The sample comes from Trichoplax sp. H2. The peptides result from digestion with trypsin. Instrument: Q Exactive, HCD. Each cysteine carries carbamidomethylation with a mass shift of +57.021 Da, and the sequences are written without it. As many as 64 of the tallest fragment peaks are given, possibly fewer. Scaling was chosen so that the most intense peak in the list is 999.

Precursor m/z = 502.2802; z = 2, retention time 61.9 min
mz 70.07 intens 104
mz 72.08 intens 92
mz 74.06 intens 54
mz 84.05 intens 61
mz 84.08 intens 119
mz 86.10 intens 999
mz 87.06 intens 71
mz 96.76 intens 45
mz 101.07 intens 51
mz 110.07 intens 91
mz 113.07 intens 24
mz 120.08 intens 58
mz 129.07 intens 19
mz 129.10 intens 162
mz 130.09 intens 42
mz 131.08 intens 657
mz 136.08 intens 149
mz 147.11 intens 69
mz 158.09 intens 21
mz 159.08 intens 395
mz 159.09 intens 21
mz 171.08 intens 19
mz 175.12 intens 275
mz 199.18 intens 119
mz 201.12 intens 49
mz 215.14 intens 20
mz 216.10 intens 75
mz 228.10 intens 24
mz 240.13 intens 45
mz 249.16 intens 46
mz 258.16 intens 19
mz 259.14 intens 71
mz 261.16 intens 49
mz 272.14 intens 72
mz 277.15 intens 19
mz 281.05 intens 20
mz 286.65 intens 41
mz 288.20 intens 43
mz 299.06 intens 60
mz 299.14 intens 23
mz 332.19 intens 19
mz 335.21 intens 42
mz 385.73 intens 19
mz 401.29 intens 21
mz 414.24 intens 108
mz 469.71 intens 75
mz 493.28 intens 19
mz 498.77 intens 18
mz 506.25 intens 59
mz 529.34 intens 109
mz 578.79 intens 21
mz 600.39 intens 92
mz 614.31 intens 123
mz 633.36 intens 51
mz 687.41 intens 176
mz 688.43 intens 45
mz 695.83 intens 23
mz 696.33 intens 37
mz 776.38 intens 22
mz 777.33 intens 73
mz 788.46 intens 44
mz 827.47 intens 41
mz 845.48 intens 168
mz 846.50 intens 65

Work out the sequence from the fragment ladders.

With m/z 502.2802 and charge 2+, the precursor has a neutral mass of 1002.546 Da.

y-ion ladder, read starting at the C-terminus, from H2O plus a proton (19.018):
y1 175.12: +156.10 = R
y2 288.20: +113.08 = L/I
y3 401.29: +113.09 = L/I
y4 529.34: +128.05 = Q
y5 600.39: +71.05 = A
y6 687.41: +87.02 = S
y7 788.46: +101.05 = T
y8 845.48: +57.02 = G
Gap from the last y ion to MH+: 158.07 = tentatively A + S, or G + T, order unknown

b ions in order from the N-terminus, measured from a proton (1.007):
b2 159.08: +158.07 = tentatively A + S, or G + T, order unknown
b3 216.10: +57.02 = G

Putting the steps together: <gap 158.07>GTSAQLLR. This is not a full sequence. I and L are not distinguished.

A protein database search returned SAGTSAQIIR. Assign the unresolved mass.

- SA: calculated 158.069, observed 158.07
Its calculated mass is 1002.546 Da, and the precursor gives 1002.546.

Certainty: 99%
Labelled peaks: 175.12 is y1 | 288.20 is y2 | 401.29 is y3 | 529.34 is y4 | 600.39 is y5 | 687.41 is y6 | 788.46 is y7 | 845.48 is y8 | 159.08 is b2 | 216.10 is b3 | 158.09 is y1-NH3 | 335.21 is y6-H2O++ | 385.73 is y7-H2O++ | 827.47 is y8-H2O | 414.24 is y8-H2O++ | 299.14 is b4-H2O | 131.08 is a2 | 493.28 is prec-H2O++ | 129.07 is internal-AG | 74.06 is Imm-T | 84.05 is Imm-Q-NH3 | 86.10 is Imm-L/I | 101.07 is Imm-Q